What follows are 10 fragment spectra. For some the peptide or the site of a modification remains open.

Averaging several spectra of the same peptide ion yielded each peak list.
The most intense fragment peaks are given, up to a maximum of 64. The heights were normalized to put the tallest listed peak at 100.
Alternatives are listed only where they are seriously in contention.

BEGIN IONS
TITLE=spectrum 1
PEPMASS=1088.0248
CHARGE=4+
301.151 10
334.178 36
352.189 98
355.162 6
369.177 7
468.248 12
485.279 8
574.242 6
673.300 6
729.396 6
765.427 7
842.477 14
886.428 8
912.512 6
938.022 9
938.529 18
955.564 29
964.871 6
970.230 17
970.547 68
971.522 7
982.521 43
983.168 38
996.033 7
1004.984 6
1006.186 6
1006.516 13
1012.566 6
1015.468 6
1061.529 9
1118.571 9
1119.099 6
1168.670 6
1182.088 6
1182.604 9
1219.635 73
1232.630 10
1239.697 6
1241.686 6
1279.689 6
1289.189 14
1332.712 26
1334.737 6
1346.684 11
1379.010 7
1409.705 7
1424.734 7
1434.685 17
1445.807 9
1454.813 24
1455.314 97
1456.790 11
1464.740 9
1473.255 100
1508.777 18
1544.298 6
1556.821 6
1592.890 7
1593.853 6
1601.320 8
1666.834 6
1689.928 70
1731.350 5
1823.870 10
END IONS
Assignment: NVSTGDVN[Deamidated]VEMN[Deamidated]AAPGVDLTQLLNNMRSQYEQLAEQNRK
Est. probability: 70%
Next best: N[Deamidated]VSTGDVN[Deamidated]VEMNAAPGVDLTQLLNNMRSQYEQLAEQNRK, 15%
Fragment ions (best match):
1004.984,y16^2+
1061.529,y17^2+
1182.088,y19^2+
1232.630,y20^2+
1289.189,y21^2+
1346.684,y22^2+
1424.734,y24^2+
1473.255,y25^2+
982.521,y25^3+
1508.777,y26^2+
1006.186,y26^3+
1544.298,y27^2+
301.151,b3
574.242,b6
1464.740,y25-NH3^2+
355.162,internal N[Deamidated]AAP
369.177,internal PGVD
1006.516,y26^3+ iso1
1182.604,y19^2+ iso1

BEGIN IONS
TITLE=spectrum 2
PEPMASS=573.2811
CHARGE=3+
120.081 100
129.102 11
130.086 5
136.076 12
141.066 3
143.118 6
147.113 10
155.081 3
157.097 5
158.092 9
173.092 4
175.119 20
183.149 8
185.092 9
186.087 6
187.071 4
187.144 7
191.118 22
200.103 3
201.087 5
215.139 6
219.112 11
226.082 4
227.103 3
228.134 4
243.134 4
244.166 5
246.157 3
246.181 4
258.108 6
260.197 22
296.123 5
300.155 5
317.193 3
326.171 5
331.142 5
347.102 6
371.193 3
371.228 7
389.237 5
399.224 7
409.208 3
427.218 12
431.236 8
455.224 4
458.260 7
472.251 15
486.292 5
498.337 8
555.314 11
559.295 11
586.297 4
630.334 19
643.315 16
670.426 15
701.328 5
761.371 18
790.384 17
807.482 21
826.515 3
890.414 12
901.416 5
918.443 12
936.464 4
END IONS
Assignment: NAGGVATSGLEMAQNAAR
Est. probability: 99%
Modified residues: none | Intensity explained: 19% | Cleavages seen: 9 of 17
Fragment ions:
175.119,y1
246.157,y2
317.193,y3
431.236,y4
559.295,y5
630.334,y6
761.371,y7
890.414,y8
186.087,b2
226.082,b3-NH3
158.092,a2
Likely co-fragmented peptide: LGEAMQAVQFGNPAER, charge 3, m/z 573.28; its peaks: b3 300.155, b4 371.193, y4 472.251, y5 586.297, y6 643.315, b7 701.328, y7 790.384, y8 918.443

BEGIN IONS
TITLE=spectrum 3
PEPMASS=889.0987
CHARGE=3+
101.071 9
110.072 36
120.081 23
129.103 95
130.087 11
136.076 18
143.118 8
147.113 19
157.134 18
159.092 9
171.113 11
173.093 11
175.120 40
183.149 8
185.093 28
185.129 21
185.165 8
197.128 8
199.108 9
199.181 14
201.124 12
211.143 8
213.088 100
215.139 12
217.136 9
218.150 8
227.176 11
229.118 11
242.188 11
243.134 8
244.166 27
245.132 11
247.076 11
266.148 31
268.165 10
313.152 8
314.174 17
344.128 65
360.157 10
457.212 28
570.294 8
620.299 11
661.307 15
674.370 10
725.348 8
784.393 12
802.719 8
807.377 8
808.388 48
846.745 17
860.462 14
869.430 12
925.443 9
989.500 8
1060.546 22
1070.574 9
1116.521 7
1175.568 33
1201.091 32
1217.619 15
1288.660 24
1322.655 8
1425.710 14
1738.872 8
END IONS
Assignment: PDMLLLDEPTN[Deamidated]HLDAESVAWLER
Est. probability: 99%
Modified residues: deamidation on N11 | Intensity explained: 40% | Cleavages seen: 13 of 22
Fragment ions:
175.120,y1
674.370,y5
860.462,y7
989.500,y8
1060.546,y9
1175.568,y10
1288.660,y11
1425.710,y12
1738.872,y15
213.088,b2
344.128,b3
457.212,b4
570.294,b5
925.443,y16-H2O^2+
1116.521,b20-NH3^2+
185.093,a2
360.157,internal DML
110.072,H immonium
159.092,W immonium

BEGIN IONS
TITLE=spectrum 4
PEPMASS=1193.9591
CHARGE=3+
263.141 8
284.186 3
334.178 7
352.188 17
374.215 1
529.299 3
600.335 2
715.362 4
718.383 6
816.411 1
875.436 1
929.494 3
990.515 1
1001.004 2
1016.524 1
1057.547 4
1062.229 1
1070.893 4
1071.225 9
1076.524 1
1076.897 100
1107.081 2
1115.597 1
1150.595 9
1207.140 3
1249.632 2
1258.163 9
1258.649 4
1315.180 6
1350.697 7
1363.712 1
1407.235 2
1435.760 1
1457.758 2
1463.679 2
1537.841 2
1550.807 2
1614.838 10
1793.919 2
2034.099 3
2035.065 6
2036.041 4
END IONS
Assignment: NVRPVQIQGGDDSNVIGAIGGAVLGGFLGNTVGGGTGR
Est. probability: 60%
Fragment ions:
875.436,y10
1249.632,y14
1070.893,y35^3+
1463.679,b14-NH3
1071.225,y35^3+ iso1

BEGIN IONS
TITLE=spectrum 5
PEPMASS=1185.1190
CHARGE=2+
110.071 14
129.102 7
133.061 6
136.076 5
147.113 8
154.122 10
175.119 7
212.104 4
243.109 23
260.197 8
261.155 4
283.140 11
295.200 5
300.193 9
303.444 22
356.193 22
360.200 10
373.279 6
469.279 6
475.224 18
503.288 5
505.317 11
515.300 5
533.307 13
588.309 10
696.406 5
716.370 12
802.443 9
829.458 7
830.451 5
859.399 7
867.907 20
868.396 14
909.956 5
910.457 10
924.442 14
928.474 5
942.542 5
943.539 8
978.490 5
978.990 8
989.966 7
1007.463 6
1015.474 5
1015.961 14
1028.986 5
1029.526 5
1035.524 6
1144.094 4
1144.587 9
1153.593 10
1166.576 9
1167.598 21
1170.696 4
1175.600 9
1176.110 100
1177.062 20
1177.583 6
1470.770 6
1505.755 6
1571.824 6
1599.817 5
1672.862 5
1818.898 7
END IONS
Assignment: NQILN[Deamidated]LTTDNAN[Deamidated]ILLQIDNAR
Est. probability: 75%
Next best: NQILN[Deamidated]LTTDN[Deamidated]ANILLQIDNAR, 25%
Fragment ions (best match):
175.119,y1
360.200,y3
475.224,y4
588.309,y5
716.370,y6
829.458,y7
942.542,y8
1470.770,y13
1571.824,y14
1672.862,y15
243.109,b2
356.193,b3
469.279,b4
1176.110,prec-H2O^2+
830.451,y7 iso1

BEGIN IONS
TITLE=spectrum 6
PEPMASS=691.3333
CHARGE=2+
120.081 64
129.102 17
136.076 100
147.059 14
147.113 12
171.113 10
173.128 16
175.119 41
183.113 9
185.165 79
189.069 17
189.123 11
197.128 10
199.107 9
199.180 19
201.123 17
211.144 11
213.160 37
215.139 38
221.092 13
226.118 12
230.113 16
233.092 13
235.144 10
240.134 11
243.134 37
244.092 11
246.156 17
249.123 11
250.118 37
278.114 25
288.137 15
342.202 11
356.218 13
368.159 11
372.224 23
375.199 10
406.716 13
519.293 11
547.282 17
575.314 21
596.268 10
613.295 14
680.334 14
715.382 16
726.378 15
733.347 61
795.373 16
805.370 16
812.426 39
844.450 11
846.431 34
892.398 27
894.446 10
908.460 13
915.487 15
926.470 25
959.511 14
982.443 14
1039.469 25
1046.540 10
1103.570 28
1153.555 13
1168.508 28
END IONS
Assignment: N[Deamidated]YGSLIGEATAER
Est. probability: 99%
Modified residues: deamidation on N1 | Intensity explained: 23% | Cleavages seen: 8 of 12
Fragment ions:
175.119,y1
375.199,y3
547.282,y5
733.347,y7
846.431,y8
959.511,y9
1046.540,y10
1103.570,y11
136.076,Y immonium

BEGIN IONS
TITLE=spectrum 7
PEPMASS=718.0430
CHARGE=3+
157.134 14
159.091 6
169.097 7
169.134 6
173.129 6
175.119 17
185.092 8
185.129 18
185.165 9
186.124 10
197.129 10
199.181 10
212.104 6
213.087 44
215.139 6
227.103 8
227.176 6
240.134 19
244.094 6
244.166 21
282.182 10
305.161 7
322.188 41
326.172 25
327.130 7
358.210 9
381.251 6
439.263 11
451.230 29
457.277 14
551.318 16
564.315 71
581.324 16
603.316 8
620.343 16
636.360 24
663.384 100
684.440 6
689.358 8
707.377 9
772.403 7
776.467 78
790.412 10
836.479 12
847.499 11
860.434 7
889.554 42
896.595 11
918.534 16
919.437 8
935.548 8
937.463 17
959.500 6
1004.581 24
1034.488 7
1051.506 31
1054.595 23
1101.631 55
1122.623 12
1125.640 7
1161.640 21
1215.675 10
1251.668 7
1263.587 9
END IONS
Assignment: NGSTLSAVNFPEVSLPLHGGR
Est. probability: 90%
Modified residues: none | Intensity explained: 9% | Cleavages seen: 5 of 20
Fragment ions:
175.119,y1
636.360,y6
836.479,y8
935.548,y9
1161.640,y11
581.324,y11^2+

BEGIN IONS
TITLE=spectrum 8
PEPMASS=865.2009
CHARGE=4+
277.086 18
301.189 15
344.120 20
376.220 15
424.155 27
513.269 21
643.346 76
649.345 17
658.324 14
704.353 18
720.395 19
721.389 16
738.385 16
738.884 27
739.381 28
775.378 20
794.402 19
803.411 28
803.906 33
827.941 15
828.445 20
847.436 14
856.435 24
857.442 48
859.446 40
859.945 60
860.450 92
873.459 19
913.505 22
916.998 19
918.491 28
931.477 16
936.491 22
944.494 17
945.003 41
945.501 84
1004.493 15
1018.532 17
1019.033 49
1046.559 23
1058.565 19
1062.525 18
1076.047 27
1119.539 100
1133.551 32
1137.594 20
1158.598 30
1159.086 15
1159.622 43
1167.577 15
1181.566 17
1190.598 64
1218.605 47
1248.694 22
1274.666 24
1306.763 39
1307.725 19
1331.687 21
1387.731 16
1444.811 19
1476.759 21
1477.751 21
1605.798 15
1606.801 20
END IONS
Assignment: NC[Carbamidomethyl]LAPLAKVINDNFGIIEGLM[Oxidation]TTVHATTATQK
Est. probability: 90%
Modified residues: carbamidomethylation on C2 and oxidation on M21 | Intensity explained: 28% | Cleavages seen: 9 of 31
Fragment ions:
376.220,y3
649.345,y6
720.395,y7
857.442,y8
1158.598,y11
738.385,y14^2+
859.446,y16^2+
944.494,y18^2+
913.505,b25^3+
1004.493,b28^3+
794.402,y15-NH3^2+
918.491,b17-H2O^2+
721.389,y7 iso1
738.884,y14^2+ iso1
739.381,y14^2+ iso2
859.945,y16^2+ iso1
860.450,y16^2+ iso2

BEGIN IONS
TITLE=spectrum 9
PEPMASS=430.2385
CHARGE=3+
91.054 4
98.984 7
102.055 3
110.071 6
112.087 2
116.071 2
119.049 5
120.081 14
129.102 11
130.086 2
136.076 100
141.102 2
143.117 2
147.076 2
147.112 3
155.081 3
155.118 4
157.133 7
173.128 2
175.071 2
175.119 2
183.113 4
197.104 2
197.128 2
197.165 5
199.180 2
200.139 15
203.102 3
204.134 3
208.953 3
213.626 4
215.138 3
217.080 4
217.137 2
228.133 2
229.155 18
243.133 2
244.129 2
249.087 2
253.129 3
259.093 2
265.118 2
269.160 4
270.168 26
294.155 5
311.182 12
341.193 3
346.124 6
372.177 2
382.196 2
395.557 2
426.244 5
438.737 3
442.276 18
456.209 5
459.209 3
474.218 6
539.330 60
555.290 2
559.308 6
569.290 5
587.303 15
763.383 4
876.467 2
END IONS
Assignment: N[Deamidated]IAIIAHVDHGK
Est. probability: 90%
Modified residues: deamidation on N1 | Intensity explained: 9% | Cleavages seen: 6 of 11
Fragment ions:
147.112,y1
204.134,y2
341.193,y3
555.290,y5
763.383,y7
382.196,y7^2+
876.467,y8
438.737,y8^2+
129.102,y1-H2O
130.086,y1-NH3
110.071,H immonium

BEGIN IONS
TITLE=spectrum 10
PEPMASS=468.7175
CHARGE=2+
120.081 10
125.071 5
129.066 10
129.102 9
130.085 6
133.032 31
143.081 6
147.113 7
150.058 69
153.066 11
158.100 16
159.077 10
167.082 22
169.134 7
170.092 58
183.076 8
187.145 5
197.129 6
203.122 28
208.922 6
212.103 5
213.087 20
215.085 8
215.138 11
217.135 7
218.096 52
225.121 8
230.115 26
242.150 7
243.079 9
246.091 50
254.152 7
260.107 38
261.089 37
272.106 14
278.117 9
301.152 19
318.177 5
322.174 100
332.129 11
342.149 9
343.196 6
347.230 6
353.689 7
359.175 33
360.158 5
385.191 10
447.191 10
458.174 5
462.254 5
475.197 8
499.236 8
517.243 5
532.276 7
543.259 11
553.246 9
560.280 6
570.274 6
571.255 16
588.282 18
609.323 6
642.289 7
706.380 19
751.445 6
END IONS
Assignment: NMITGAAQM
Est. probability: 99%
Modified residues: none | Intensity explained: 43% | Cleavages seen: 6 of 8
Fragment ions:
150.058,y1
278.117,y2
246.091,b2
359.175,b3
517.243,b5
588.282,b6
260.107,y2-H2O
261.089,y2-NH3
332.129,y3-NH3
342.149,b3-NH3
499.236,b5-H2O
570.274,b6-H2O
571.255,b6-NH3
642.289,b7-NH3
218.096,a2
560.280,a6
212.103,internal TGA-H2O
230.115,internal TGA
301.152,internal TGAA
343.196,internal ITGA

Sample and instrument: This sample is of Escherichia coli origin. These are HCD spectra.